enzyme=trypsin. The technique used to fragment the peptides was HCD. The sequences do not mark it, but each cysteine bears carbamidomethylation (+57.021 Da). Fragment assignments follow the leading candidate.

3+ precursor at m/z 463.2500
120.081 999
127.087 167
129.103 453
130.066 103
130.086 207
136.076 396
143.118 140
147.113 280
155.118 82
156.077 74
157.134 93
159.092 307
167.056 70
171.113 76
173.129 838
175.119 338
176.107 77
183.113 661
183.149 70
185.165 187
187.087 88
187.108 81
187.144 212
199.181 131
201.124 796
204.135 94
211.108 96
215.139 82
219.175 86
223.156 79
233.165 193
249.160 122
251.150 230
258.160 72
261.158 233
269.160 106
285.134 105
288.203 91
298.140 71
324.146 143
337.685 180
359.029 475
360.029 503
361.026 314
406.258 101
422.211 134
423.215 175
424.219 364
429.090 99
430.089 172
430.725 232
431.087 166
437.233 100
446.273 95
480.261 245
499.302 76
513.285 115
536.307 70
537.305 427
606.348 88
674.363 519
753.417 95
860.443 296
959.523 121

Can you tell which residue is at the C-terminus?
Lysine, i.e. K.

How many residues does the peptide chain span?
Number of residues: 12.

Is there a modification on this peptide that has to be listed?
Negative.

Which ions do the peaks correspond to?
mz,ion
129.103,y1-H2O
130.086,y1-NH3
136.076,imm(Y)
147.113,y1
159.092,imm(W)
187.108,y2-NH3
201.124,a2
204.135,y2
211.108,b2-H2O
261.158,y3
269.160,y5++
298.140,b3-H2O
337.685,y6++
422.211,y7-NH3++
423.215,int(VWH)
424.219,y4
430.725,y7++
437.233,int(WHL)
480.261,y8++
537.305,y5
674.363,y6
860.443,y7
959.523,y8

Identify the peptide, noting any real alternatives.
1) EVSLVWHLYGGK, 99%

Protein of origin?
Autophagy-related protein 2 homolog B (ATG2B, Q96BY7), residues 1552 to 1563.

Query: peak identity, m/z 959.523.
At m/z 959.523 the ion is y8, which denotes the last 8 residues (VWHLYGGK), charge 1+.

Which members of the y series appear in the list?
y1, y2, y3, y4, y5, y6, y7 and y8.

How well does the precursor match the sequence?
The calculated value is m/z 463.2505, and the resulting error is -1.0 ppm.